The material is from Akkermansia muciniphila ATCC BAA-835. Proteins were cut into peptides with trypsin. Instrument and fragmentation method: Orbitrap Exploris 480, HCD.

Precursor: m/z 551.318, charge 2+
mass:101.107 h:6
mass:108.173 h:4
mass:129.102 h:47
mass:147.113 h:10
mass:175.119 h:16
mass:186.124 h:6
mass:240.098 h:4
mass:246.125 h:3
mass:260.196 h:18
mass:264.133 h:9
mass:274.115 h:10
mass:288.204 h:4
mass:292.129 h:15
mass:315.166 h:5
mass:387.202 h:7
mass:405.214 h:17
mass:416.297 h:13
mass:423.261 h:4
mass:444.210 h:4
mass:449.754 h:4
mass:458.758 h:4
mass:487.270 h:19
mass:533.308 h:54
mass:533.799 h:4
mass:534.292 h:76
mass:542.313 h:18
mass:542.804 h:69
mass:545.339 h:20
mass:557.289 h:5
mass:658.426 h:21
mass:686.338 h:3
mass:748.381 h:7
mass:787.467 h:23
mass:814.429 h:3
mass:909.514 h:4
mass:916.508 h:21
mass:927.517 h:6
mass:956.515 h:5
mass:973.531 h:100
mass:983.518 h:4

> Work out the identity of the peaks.
175.119 → y1
288.204 → y2
416.297 → y3
545.339 → y4
658.426 → y5
787.467 → y6
916.508 → y7
458.758 → y7²⁺
973.531 → y8
487.270 → y8²⁺
186.124 → b2
315.166 → b3
444.210 → b4
557.289 → b5
686.338 → b6
814.429 → b7
927.517 → b8
449.754 → y7-H2O²⁺
956.515 → y8-NH3
909.514 → b8-H2O
101.107 → a1
542.313 → parent-H2O²⁺
542.804 → parent-NH3²⁺

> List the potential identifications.
KGEEIEKIR
Confidence in the match: 99%

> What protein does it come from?
Small ribosomal subunit protein uS3 (rpsC, B2UMT3), residues 80 to 88.

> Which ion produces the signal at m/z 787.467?
The ion y6 accounts for m/z 787.467: the last 6 residues (EIEKIR), charge 1+.